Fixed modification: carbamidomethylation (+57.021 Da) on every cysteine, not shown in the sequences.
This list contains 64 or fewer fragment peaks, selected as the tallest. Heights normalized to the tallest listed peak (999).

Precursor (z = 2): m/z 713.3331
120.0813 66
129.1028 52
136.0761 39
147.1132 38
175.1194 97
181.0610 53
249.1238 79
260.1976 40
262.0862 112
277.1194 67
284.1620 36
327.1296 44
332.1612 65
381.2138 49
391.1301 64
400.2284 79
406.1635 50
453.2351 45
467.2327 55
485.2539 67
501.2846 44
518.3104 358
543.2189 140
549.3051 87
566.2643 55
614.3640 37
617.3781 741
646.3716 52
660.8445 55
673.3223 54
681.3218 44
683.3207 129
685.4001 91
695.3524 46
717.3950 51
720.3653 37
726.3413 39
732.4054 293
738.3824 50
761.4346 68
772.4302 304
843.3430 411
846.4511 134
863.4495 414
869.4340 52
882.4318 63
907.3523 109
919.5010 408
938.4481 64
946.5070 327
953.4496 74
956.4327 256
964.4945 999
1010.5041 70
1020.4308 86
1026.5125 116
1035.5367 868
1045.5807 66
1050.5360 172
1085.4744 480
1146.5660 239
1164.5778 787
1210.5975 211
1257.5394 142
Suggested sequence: NM[+15.9949]EATMDVPVFR, probability 99%
Mods: oxidation on M2 | Elemental formula: C60H96N16O20S2 | Share of listed intensity explained: 49% | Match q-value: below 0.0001 | Protein's organism: Toxoplasma gondii | Observed mass: 1424.652 Da
Peak assignments:
120.0813	imm. F
175.1194	y1
262.0862	b2
327.1296	b3-CH4SO
391.1301	b3
501.2846	y4-NH3
518.3104	y4
617.3781	y5
732.4054	y6
863.4495	y7
964.4945	y8
1035.5367	y9
1146.5660	y10-H2O
1164.5778	y10
Further peaks fit a co-eluting peptide: FEELCM[+15.9949]DYFR/2 at m/z 713.30, with b2 277.1194, b3 406.1635, y3 485.2539, y6 907.3523, y7 1020.4308

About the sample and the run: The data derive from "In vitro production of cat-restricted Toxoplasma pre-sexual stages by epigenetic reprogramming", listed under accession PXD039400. The study covers Homo sapiens and Toxoplasma gondii RH. The sample: strain: RH AP2XII-1 mAID / AP2XI-2 mAID; material: infected human foreskin fibroblast cells; genotype: AP2XII-1 and AP2XI-2 conditional double knockdown (auxin-inducible degron); treatment: indole-3-acetic acid (AP2 depletion); time: 48 h; medium: DMEM with 10% fetal bovine serum. Protease for the digest: trypsin. Instrument used: Q Exactive HF.